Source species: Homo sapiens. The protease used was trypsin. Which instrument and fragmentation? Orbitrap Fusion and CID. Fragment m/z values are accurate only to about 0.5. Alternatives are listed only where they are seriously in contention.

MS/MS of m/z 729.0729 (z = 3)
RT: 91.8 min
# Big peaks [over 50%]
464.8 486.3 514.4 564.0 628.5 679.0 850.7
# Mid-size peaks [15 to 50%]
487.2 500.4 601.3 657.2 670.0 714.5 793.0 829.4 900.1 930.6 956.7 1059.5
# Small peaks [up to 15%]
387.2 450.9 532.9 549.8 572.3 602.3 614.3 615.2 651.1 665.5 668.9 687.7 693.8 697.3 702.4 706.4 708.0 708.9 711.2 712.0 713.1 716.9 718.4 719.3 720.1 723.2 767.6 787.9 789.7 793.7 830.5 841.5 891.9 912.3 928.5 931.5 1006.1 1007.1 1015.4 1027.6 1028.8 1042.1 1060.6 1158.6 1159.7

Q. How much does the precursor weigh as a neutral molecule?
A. In daltons, 2184.197, from (m/z − 1.00728) × 3.

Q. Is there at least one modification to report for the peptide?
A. Yes, the following: a TMT 6/10/11-plex tag on the N-terminus and acetylation on K4.

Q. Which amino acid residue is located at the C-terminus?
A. Arginine, R.

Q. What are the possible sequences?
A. [+229.1629]-RGEK[+42.0106]GEVVETVEDVIVR
Chance of being right: 0.99

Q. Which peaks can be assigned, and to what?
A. {"y3": 387.2, "b6^2+": 464.8, "y4": 486.3, "y4 13C": 487.2, "b7^2+": 514.4, "b8^2+": 564.0, "b3": 572.3, "y5": 601.3, "y5 13C": 602.3, "b9^2+": 628.5, "b10-H2O^2+": 670.0, "b10^2+": 679.0, "y12^2+": 693.8, "precursor-H2O^3+": 723.2, "b12^2+": 793.0, "y7": 829.4, "y7 13C": 830.5, "b13-H2O^2+": 841.5, "b13^2+": 850.7, "b14^2+": 900.1, "b6": 928.5, "y8": 930.6, "y8 13C": 931.5, "b15^2+": 956.7, "b16^2+": 1006.1, "b7": 1027.6, "b7 13C": 1028.8, "y9": 1059.5, "y9 13C": 1060.6, "y10": 1158.6, "y10 13C": 1159.7}

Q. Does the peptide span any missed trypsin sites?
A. 1, after R1.

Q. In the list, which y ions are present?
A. y3, y4, y5, y7, y8, y9, y10 and y12.